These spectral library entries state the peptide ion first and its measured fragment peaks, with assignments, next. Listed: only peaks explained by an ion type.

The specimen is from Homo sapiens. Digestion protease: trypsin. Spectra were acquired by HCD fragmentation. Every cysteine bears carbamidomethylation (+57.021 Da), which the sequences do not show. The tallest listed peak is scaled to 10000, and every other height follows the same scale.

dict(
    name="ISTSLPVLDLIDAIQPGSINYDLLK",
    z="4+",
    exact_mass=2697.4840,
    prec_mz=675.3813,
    ms2=[(101.071,1512,"imm. Q"),(129.102,593,"y1-H2O"),(130.086,243,"y1-NH3"),(136.076,453,"imm. Y"),(147.113,1078,"y1"),(155.082,553,"internal PG"),(157.133,597,"internal AI-CO"),(169.134,249,"internal PV-CO"),(173.129,709,"a2"),(183.115,234,"b2-H2O"),(185.130,481,"internal AI"),(187.072,464,"internal DA"),(197.129,1111,"internal PV"),(199.180,482,"internal LI-CO"),(201.124,2026,"b2"),(227.175,181,"internal LI"),(229.119,2096,"internal LD"),(242.113,513,"internal PGS"),(242.150,1213,"internal IQ"),(260.197,667,"y2"),(278.113,192,"internal NY"),(284.161,576,"b3-H2O"),(300.153,2090,"internal IDA"),(310.213,234,"internal LPV"),(313.186,231,"internal AIQ"),(342.203,896,"internal LDL"),(371.193,1377,"b4-H2O"),(373.280,200,"y3"),(389.200,1070,"b4"),(393.140,194,"internal NYD"),(413.239,892,"internal LIDA"),(425.240,3340,"internal PVLD"),(428.213,554,"internal DAIQ"),(457.228,235,"internal DLID"),(474.291,438,"a5"),(484.279,1175,"b5-H2O"),(488.307,482,"y4"),(502.288,1843,"b5"),(538.326,799,"internal PVLDL"),(551.299,373,"y10-H2O^2+"),(560.307,4104,"y10^2+"),(581.325,423,"b6-H2O"),(599.337,494,"b6"),(615.334,850,"y11-H2O^2+"),(615.827,669,"y11-NH3^2+"),(632.300,207,"internal PGSINY"),(651.377,876,"y5"),(680.395,659,"b7-H2O"),(698.408,857,"b7"),(765.413,2310,"y6"),(878.501,930,"y7"),(908.520,369,"b9-H2O"),(926.522,1445,"b9"),(965.532,869,"y8"),(1021.591,229,"b10-H2O"),(1022.558,1110,"y9"),(1101.598,772,"y10-H2O"),(1102.579,514,"y10-NH3"),(1119.606,10000,"y10"),(1229.638,185,"y11-H2O"),(1230.639,1048,"y11-NH3"),(1247.649,607,"y11")]
)
Conf.: 0.99

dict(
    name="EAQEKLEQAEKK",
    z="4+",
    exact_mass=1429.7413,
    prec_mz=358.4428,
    ms2=[(129.102,10000,"y1-H2O"),(129.594,537,"y2-NH3^2+"),(130.086,1581,"y1-NH3"),(138.108,267,"y2^2+"),(147.113,2280,"y1"),(173.092,594,"a2"),(183.076,2333,"b2-H2O"),(201.086,524,"b2"),(238.147,514,"y4^2+"),(257.197,542,"y2-H2O"),(258.182,408,"y2-NH3"),(275.208,2993,"y2"),(293.172,219,"y5-H2O^2+"),(293.662,1237,"y5-NH3^2+"),(302.177,215,"y5^2+"),(311.135,1637,"b3-H2O"),(329.146,290,"b3"),(353.219,654,"internal EKL-H2O"),(366.698,205,"y6^2+"),(371.230,289,"internal EKL"),(386.239,1520,"y3-H2O"),(404.250,1335,"y3"),(423.240,559,"y7^2+"),(440.179,252,"b4-H2O"),(457.277,306,"y4-H2O"),(475.287,3052,"y4"),(499.288,407,"internal QEKL"),(542.804,271,"y9-H2O^2+"),(543.304,356,"y9-H2O^2+ isotope"),(585.335,305,"y5-H2O"),(586.318,1726,"y5-NH3"),(603.345,823,"y5"),(607.325,986,"y10-NH3^2+"),(681.357,356,"b6-H2O"),(699.366,246,"b6"),(714.376,326,"y6-H2O"),(732.388,876,"y6"),(810.398,226,"b7-H2O"),(828.446,243,"y7-NH3"),(845.471,547,"y7")]
)
Conf.: 0.99